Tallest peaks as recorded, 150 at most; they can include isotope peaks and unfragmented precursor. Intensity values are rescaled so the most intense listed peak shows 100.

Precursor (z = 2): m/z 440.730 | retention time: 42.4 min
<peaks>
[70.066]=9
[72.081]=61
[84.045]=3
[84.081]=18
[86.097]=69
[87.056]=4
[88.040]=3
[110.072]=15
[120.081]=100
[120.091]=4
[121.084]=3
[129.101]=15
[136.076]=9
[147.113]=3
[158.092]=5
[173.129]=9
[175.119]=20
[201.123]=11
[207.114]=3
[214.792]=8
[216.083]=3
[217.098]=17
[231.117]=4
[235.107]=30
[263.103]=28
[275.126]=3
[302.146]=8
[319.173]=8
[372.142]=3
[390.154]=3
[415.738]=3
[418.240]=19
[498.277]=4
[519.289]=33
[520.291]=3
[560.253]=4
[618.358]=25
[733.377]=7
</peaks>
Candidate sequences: {"FDVTVSGR": 0.99}
Chemical formula: C38H61N11O13; Cleavages seen: 6 of 7; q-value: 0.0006; Precursor neutral mass: 879.445 Da; Stretches of unproven order: S6-G7
Labelled peaks: 175.119 (y1), 319.173 (y3), 418.240 (y4), 519.289 (y5), 618.358 (y6), 733.377 (y7), 263.103 (b2), 158.092 (y1-NH3), 302.146 (y3-NH3), 235.107 (a2), 173.129 (int. VT-CO), 201.123 (int. VT), 72.081 (imm. V), 88.040 (imm. D), 120.081 (imm. F), 121.084 (imm. F M+1), 520.291 (y5 M+1)

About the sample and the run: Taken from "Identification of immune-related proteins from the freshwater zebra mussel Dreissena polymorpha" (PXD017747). Sample source (organism): Dreissena polymorpha. The digestion used trypsin. What were the spectra measured on? Q Exactive HF.